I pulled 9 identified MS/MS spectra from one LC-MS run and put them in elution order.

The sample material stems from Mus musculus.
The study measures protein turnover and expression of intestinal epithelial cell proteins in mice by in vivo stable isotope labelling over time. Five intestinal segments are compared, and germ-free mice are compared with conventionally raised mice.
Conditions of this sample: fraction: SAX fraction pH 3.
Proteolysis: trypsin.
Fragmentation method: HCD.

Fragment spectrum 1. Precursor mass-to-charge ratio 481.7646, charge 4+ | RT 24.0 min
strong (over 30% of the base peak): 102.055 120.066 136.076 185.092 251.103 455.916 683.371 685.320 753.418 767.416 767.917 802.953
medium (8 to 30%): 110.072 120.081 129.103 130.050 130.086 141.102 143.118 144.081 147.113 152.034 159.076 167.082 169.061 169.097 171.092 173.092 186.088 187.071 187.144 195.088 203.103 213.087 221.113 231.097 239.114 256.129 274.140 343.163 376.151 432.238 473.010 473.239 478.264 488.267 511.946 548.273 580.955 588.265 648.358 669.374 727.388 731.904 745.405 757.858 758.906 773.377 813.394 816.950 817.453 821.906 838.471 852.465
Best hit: THTRVSVQRTQAPAVATT (good)
Explained peaks: y1-H2O at 102.055 | Imm-H at 110.072 | y1 at 120.066 | y2-H2O at 203.103 | y2 at 221.113 | b2 at 239.114 | y3-H2O at 274.140 | b11^3 at 432.238 | b12^3 at 455.916 | b13^3 at 488.267 | b14^3 at 511.946 | b12^2 at 683.371 | b13^2 at 731.904 | b14-NH3^2 at 758.906 | b14^2 at 767.416 | b14^2 iso1 at 767.917 | b15^2 at 816.950 | b15^2 iso1 at 817.453 | b16^2 at 852.465

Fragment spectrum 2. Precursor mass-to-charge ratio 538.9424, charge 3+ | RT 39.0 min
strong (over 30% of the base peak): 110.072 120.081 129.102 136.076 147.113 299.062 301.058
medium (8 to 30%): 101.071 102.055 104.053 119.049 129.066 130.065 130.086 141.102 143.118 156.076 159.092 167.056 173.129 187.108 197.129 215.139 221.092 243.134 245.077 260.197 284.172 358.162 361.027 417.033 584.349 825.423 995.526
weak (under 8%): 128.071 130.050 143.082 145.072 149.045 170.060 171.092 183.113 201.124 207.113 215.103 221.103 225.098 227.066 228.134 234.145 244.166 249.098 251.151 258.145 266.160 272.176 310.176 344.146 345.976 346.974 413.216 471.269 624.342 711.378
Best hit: IEDVYGLNGQIEHK (firm)
Explained peaks: Imm-Q at 101.071 | Imm-E at 102.055 | Imm-H at 110.072 | y1-H2O at 129.102 | y1-NH3 at 130.086 | Imm-Y at 136.076 | y1 at 147.113 | y3^2 at 207.113 | a2 at 215.139 | b2 at 243.134 | y2-H2O at 266.160 | y2 at 284.172 | internal-EDV at 344.146 | b3 at 358.162 | y3 at 413.216 | y6 at 711.378 | y7 at 825.423 | y9 at 995.526

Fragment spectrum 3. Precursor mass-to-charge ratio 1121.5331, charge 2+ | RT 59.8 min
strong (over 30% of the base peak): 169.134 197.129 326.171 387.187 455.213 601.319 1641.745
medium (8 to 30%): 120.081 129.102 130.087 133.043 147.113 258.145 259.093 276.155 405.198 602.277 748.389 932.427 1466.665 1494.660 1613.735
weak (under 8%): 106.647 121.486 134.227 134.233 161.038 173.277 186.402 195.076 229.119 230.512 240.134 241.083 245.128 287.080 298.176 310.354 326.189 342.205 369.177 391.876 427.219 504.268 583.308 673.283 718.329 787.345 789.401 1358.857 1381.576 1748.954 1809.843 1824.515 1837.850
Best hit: GSC[Carbamidomethyl]GLSRVDSTTC[Carbamidomethyl]LFPVEEK (good)
Explained peaks: Imm-F at 120.081 | y1-H2O at 129.102 | y1-NH3 at 130.087 | Imm-C(cam) at 133.043 | y1 at 147.113 | internal-PV-CO at 169.134 | internal-PV at 197.129 | internal-VE at 229.119 | internal-EE-H2O at 241.083 | internal-FP at 245.128 | y2-H2O at 258.145 | internal-EE at 259.093 | y2 at 276.155 | b3-H2O at 287.080 | internal-PVE at 326.171 | y3-H2O at 387.187 | y3 at 405.198 | internal-PVEE at 455.213 | y4 at 504.268 | y5-H2O at 583.308 | y5 at 601.319 | b12-H2O^2 at 602.277 | b7 at 718.329 | y6 at 748.389 | b9 at 932.427 | b13 at 1381.576 | a14 at 1466.665 | b14 at 1494.660 | a15 at 1613.735 | b15 at 1641.745 | b17 at 1837.850

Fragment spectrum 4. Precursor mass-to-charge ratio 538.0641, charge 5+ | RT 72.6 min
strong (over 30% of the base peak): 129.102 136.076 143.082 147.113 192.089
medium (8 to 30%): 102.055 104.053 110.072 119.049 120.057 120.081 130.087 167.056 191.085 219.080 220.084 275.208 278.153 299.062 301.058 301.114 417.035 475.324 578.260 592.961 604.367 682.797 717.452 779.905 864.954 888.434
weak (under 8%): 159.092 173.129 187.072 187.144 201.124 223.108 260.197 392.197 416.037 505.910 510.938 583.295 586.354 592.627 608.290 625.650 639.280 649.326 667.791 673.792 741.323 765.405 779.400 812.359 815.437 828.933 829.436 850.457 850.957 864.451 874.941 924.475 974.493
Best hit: SMAENRHLQYERFIVAYGENMK (good)
Explained peaks: Imm-E at 102.055 | Imm-M at 104.053 | Imm-H at 110.072 | Imm-F at 120.081 | y1-H2O at 129.102 | y1-NH3 at 130.087 | Imm-Y at 136.076 | y1 at 147.113 | a2 at 191.085 | b2 at 219.080 | y2 at 278.153 | internal-GEN at 301.114 | y3 at 392.197 | b12^3 at 505.910 | y5 at 578.260 | b14^3 at 592.627 | b14^3 iso1 at 592.961 | b15^3 at 625.650 | b16^3 at 649.326 | y6 at 741.323 | y7 at 812.359 | b14^2 at 888.434

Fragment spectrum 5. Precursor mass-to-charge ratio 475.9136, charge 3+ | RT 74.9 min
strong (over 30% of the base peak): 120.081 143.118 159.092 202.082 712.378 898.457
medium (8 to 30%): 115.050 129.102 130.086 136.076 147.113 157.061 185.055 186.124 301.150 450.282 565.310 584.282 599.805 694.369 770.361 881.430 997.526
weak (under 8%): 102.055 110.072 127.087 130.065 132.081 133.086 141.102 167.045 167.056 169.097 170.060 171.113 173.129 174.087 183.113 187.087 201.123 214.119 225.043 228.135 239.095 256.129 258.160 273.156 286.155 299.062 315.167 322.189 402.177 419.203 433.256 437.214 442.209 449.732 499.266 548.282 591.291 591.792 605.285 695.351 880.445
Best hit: GGLSNVWFDRFK (firm)
Explained peaks: b2 at 115.050 | Imm-F at 120.081 | y1-H2O at 129.102 | y1-NH3 at 130.086 | internal-GL-CO at 143.118 | y1 at 147.113 | Imm-W at 159.092 | internal-GL at 171.113 | internal-LS-CO at 173.129 | internal-SN-CO at 174.087 | internal-LS-H2O at 183.113 | internal-NV-CO at 186.124 | internal-LS at 201.123 | internal-SN at 202.082 | internal-NV at 214.119 | b3 at 228.135 | internal-VW-CO at 258.160 | internal-VW at 286.155 | internal-SNV at 301.150 | b4 at 315.167 | internal-FDR at 419.203 | y3-NH3 at 433.256 | y6^2 at 449.732 | y3 at 450.282 | y7^2 at 499.266 | y4-NH3 at 548.282 | y4 at 565.310 | y9-NH3^2 at 591.291 | y9-NH3^2 iso1 at 591.792 | y9^2 at 599.805 | internal-WFDR at 605.285 | y5-H2O at 694.369 | y5-NH3 at 695.351 | y5 at 712.378 | y6-H2O at 880.445 | y6-NH3 at 881.430 | y6 at 898.457 | y7 at 997.526

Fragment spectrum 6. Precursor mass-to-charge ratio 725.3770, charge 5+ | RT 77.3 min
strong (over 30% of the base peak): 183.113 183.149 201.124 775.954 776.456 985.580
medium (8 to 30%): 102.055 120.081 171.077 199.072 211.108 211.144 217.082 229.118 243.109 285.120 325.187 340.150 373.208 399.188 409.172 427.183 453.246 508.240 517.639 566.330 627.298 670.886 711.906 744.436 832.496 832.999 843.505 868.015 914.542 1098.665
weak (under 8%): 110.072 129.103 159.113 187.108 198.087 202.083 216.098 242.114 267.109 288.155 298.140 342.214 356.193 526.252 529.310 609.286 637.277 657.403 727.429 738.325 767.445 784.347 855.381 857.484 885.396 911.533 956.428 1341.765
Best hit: EVESVTPEHC[Carbamidomethyl]IFASNTSALPINQIAAVSKRPEK (good)
Explained peaks: a1 at 102.055 | Imm-H at 110.072 | Imm-F at 120.081 | y1-H2O at 129.103 | internal-LP-CO at 183.149 | y3^2 at 187.108 | internal-NT-H2O at 198.087 | internal-ES-H2O at 199.072 | a2 at 201.124 | internal-SN at 202.083 | b2-H2O at 211.108 | internal-LP at 211.144 | internal-NT at 216.098 | internal-ES at 217.082 | b2 at 229.118 | internal-NQ at 243.109 | internal-EH at 267.109 | internal-SVT at 288.155 | internal-PIN at 325.187 | b3-H2O at 340.150 | internal-INQ at 356.193 | y3 at 373.208 | b4-H2O at 427.183 | internal-PINQ at 453.246 | y14^3 at 517.639 | b5-H2O at 526.252 | y4 at 529.310 | internal-PINQI at 566.330 | b6-H2O at 627.298 | internal-PEHC[Carbamidomethyl]I at 637.277 | y5 at 657.403 | y12^2 at 670.886 | y13^2 at 727.429 | y6 at 744.436 | y14-NH3^2 at 767.445 | y14^2 at 775.954 | y14^2 iso1 at 776.456 | internal-PEHC[Carbamidomethyl]IF at 784.347 | y15^2 at 832.496 | y15^2 iso1 at 832.999 | y7 at 843.505 | y16^2 at 868.015 | y17^2 at 911.533 | y8 at 914.542 | y9 at 985.580 | y10 at 1098.665

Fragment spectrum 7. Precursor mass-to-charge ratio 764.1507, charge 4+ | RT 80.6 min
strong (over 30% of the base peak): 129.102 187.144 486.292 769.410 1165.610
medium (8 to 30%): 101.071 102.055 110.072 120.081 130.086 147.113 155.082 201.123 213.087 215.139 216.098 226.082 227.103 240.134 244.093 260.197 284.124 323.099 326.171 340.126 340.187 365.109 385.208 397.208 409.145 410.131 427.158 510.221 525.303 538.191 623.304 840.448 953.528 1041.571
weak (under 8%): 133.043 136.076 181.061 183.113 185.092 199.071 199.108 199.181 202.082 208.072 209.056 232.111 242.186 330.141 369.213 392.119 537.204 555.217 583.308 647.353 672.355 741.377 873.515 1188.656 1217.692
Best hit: ENNSQVFLRETLISEKPDLAPGEPELK (good)
Explained peaks: Imm-Q at 101.071 | a1 at 102.055 | Imm-F at 120.081 | y1-H2O at 129.102 | y1-NH3 at 130.086 | y1 at 147.113 | internal-PG at 155.082 | internal-IS-H2O at 183.113 | internal-PD-CO at 185.092 | internal-TL-CO at 187.144 | internal-EP-CO at 199.108 | internal-IS at 201.123 | internal-NS at 202.082 | internal-PD at 213.087 | internal-TL at 215.139 | a2 at 216.098 | b2-H2O at 226.082 | internal-EP at 227.103 | y2-H2O at 242.186 | b2 at 244.093 | y2 at 260.197 | internal-PGE at 284.124 | internal-PDL at 326.171 | a3 at 330.141 | b3-H2O at 340.126 | internal-PEL at 340.187 | y7^2 at 385.208 | internal-PDLA at 397.208 | b4-H2O at 427.158 | y4 at 486.292 | internal-PGEPE at 510.221 | b5-H2O at 555.217 | y11^2 at 583.308 | internal-PGEPEL at 623.304 | y12^2 at 647.353 | y6 at 672.355 | y7 at 769.410 | y8 at 840.448 | y9 at 953.528 | y11 at 1165.610

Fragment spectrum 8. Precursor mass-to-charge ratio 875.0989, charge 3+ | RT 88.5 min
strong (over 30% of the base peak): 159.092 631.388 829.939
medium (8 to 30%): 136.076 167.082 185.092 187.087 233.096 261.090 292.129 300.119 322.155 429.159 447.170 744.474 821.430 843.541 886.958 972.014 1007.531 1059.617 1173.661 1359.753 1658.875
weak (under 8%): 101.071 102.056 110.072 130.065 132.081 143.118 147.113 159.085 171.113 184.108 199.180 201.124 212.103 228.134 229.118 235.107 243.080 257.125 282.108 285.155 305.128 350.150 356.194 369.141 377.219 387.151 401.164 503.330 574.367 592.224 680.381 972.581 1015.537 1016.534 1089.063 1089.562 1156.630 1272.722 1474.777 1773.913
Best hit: EMWYAGINPSDSVNSEVLGATRVK (firm)
Explained peaks: a1 at 102.056 | Imm-Y at 136.076 | internal-GI-CO at 143.118 | y1 at 147.113 | Imm-W at 159.092 | internal-PS-H2O at 167.082 | internal-GI at 171.113 | internal-NP-CO at 184.108 | internal-PS at 185.092 | internal-EV-CO at 201.124 | internal-NP at 212.103 | internal-IN at 228.134 | internal-EV at 229.118 | a2 at 233.096 | internal-YA at 235.107 | b2-H2O at 243.080 | b2 at 261.090 | internal-PSD-H2O at 282.108 | internal-GIN at 285.155 | internal-YAG at 292.129 | internal-PSD at 300.119 | internal-WY-CO at 322.155 | internal-WY at 350.150 | internal-AGIN at 356.194 | internal-PSDS at 387.151 | b3-H2O at 429.159 | b3 at 447.170 | y4 at 503.330 | y5 at 574.367 | b4-H2O at 592.224 | y6 at 631.388 | y13^2 at 680.381 | y7 at 744.474 | y16-NH3^2 at 821.430 | y16^2 at 829.939 | y8 at 843.541 | y17^2 at 886.958 | y19^2 at 972.014 | y9 at 972.581 | y20^2 at 1007.531 | y10 at 1059.617 | y21^2 at 1089.063 | y21^2 iso1 at 1089.562 | y11-NH3 at 1156.630 | y11 at 1173.661 | y12 at 1272.722 | y13 at 1359.753 | y14 at 1474.777 | y16 at 1658.875

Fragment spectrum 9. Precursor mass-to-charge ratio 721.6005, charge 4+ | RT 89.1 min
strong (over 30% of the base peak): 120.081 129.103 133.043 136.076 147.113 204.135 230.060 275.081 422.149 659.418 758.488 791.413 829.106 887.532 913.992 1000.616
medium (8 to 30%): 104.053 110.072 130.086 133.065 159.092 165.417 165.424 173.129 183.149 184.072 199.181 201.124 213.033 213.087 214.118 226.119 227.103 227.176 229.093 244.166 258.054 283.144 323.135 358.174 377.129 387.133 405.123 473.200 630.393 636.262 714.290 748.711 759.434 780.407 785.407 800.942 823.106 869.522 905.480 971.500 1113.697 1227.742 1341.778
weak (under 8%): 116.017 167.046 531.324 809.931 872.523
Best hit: C[Carbamidomethyl]NFYDNKDPEC[Carbamidomethyl]VNNLLEVSRIVGK (firm)
Explained peaks: Imm-F at 120.081 | y1-H2O at 129.103 | y1-NH3 at 130.086 | a1 at 133.043 | Imm-Y at 136.076 | y1 at 147.113 | internal-LL-CO at 199.181 | y2 at 204.135 | internal-DP at 213.087 | internal-VN at 214.118 | internal-PE at 227.103 | internal-LL at 227.176 | internal-NN at 229.093 | b2-NH3 at 258.054 | b2 at 275.081 | internal-DNK at 358.174 | internal-PEC[Carbamidomethyl] at 387.133 | b3-NH3 at 405.123 | b3 at 422.149 | internal-DNKD at 473.200 | y6 at 659.418 | internal-PEC[Carbamidomethyl]VNN at 714.290 | y7 at 758.488 | y14^2 at 800.942 | y8-H2O at 869.522 | y8 at 887.532 | y16-NH3^2 at 905.480 | y16^2 at 913.992 | y17^2 at 971.500 | y9 at 1000.616 | y10 at 1113.697 | y11 at 1227.742 | y12 at 1341.778